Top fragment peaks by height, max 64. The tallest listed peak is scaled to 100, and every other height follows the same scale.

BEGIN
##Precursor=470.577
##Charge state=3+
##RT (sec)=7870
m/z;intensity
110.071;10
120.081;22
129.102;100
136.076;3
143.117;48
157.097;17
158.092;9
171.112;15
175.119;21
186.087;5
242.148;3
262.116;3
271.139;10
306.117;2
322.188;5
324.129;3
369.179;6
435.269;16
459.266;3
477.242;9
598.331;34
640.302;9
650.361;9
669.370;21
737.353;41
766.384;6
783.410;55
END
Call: GIAVFNAPYSNTR
Confidence: confident, 99%
Calculated mass: 1408.7099 Da | Intensity explained: 39% | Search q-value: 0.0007 | Species: Pseudomonas putida | Precursor neutral mass: 1408.709 Da
Interpreted peaks: imm. F (120.081); imm. Y (136.076); a2 (143.117); y1-NH3 (158.092); b2 (171.112); y1 (175.119); b3 (242.148); y6++ (369.179); y4 (477.242); y5 (640.302); y6 (737.353)

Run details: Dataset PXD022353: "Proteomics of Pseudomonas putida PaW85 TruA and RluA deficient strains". The sample was sourced from Pseudomonas putida KT2440. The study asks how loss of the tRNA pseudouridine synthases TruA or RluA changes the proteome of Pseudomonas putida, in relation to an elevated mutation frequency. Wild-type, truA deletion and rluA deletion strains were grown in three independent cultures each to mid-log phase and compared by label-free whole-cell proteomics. Sample conditions: strain: PaW85 (KT2440 isogenic); material: whole cells; genotype: rluA deletion; medium: M9 glucose + casamino acids; time: mid-log phase. Digestion was done with trypsin. Mass spectrometer: LTQ Orbitrap XL.